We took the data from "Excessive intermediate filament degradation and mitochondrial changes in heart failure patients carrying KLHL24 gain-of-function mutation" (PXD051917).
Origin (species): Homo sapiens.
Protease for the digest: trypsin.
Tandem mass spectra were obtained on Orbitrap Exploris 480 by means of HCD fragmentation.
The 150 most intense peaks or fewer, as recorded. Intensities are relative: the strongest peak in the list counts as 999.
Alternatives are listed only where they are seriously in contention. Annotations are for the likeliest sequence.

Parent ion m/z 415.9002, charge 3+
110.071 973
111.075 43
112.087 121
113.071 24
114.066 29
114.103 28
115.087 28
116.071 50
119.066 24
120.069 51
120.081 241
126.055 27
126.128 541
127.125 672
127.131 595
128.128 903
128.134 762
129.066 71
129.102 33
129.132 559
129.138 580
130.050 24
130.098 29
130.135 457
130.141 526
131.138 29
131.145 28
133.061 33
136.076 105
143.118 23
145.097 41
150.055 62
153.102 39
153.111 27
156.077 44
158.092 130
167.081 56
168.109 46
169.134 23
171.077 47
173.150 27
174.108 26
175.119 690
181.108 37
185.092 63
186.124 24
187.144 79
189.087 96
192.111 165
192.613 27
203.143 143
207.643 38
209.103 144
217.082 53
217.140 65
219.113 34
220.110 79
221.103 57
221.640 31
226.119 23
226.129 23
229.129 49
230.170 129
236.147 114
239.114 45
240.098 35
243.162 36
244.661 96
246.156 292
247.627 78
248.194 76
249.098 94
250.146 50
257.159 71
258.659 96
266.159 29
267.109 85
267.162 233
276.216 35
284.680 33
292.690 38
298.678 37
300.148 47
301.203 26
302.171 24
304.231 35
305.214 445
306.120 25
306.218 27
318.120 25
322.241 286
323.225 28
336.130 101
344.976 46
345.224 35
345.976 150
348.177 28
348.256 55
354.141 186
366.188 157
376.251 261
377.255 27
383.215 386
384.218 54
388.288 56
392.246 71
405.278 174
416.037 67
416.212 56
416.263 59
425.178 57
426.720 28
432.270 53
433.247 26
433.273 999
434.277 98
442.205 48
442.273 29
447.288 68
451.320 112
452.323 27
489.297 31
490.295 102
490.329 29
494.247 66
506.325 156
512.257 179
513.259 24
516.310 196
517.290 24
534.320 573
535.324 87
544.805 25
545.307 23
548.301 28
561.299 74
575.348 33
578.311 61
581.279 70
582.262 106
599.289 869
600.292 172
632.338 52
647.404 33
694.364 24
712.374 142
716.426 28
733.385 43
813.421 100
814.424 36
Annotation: {"110.071": "imm. H", "111.075": "imm. H isotope", "112.087": "imm. R-NH3", "126.128": "tag reporter", "127.125": "tag reporter", "127.131": "tag reporter", "128.128": "tag reporter", "128.134": "tag reporter", "129.132": "tag reporter", "129.138": "tag reporter", "130.135": "tag reporter", "130.141": "tag reporter", "131.138": "tag reporter", "131.145": "tag reporter", "158.092": "y(1)-NH3", "175.119": "y(1)", "181.108": "int(HA-CO)", "189.087": "int(SE-CO)", "192.111": "y(3)^2+", "192.613": "y(3)^2+ isotope", "209.103": "int(HA)", "217.082": "int(SE)", "229.129": "y(2)-NH3", "239.114": "int(EH-CO)", "246.156": "y(2)", "247.627": "y(4)-H2O^2+", "249.098": "int(EH-H2O)", "267.109": "int(EH)", "300.148": "y(5)^2+", "302.171": "int(TLS)", "305.214": "whole tag", "306.218": "whole tag isotope", "336.130": "int(SEH-H2O)", "348.177": "y(6)-NH3^2+", "354.141": "int(SEH)", "366.188": "y(3)-NH3", "383.215": "y(3)", "384.218": "y(3) isotope", "405.278": "a(1)", "425.178": "int(SEHA)", "433.273": "b(1)", "434.277": "b(1) isotope", "494.247": "y(4)-H2O", "506.325": "a(2)", "512.257": "y(4)", "513.259": "y(4) isotope", "516.310": "b(2)-H2O", "517.290": "b(2)-NH3", "534.320": "b(2)", "535.324": "b(2) isotope", "581.279": "y(5)-H2O", "582.262": "y(5)-NH3", "599.289": "y(5)", "600.292": "y(5) isotope", "647.404": "b(3)", "694.364": "y(6)-H2O", "712.374": "y(6)", "716.426": "b(4)-H2O", "813.421": "y(7)", "814.424": "y(7) isotope"}
Putative peptide: (tmtpro)-QTLSEHAR
Confidence: secure
PTMs: a TMTpro tag on the N-terminus
Calculated mass: 1244.6798 Da
Error: -0.8 ppm
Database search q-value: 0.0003
Taxon: Homo sapiens
Precursor neutral mass: 1244.679 Da